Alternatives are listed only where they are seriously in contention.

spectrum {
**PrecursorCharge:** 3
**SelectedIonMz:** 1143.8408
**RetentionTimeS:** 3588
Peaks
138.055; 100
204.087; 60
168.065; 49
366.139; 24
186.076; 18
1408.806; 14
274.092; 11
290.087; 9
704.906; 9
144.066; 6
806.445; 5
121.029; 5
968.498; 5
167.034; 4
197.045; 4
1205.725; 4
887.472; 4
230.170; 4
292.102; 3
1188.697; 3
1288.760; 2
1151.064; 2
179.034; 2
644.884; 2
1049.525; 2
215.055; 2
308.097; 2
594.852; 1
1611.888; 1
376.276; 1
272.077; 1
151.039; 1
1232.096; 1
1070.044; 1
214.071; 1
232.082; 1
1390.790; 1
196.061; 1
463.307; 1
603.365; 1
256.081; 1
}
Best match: [+229.1629]-QNGTLSK[+229.1629] carrying about 2223 Da of N-glycan of unsettled composition, taking the precursor as the M+1 isotope peak, 0.90
Neutral mass: 3428.501 Da
Matched peaks: y1 at 376.276; y2 at 463.307; HexNAc fragment oxonium at 138.055; HexNAc fragment oxonium at 144.066; HexNAc-2H2O oxonium at 168.065; HexNAc-H2O oxonium at 186.076; HexNAc oxonium at 204.087; HexHexNAc oxonium at 366.139; Y0++ at 603.365; Y1++ at 704.906; Y2++ at 806.445; Y3++ at 887.472; Y4++ at 968.498; Y5++ at 1049.525; Y0 at 1205.725; Y1 at 1408.806; Y2 at 1611.888; intact tag at 230.170

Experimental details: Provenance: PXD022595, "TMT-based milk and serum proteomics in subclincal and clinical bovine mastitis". Organism of origin: Bos taurus. BCA protein assay; 35 µg protein reduced (DTT), alkylated (IAA), acetone-precipitated, trypsin-digested; TMT sixplex labelling with pooled internal standard; DDA LC-MS/MS on Q Exactive. Sample details: material: serum. Digestion enzyme: trypsin. The instrument in this experiment was Q Exactive.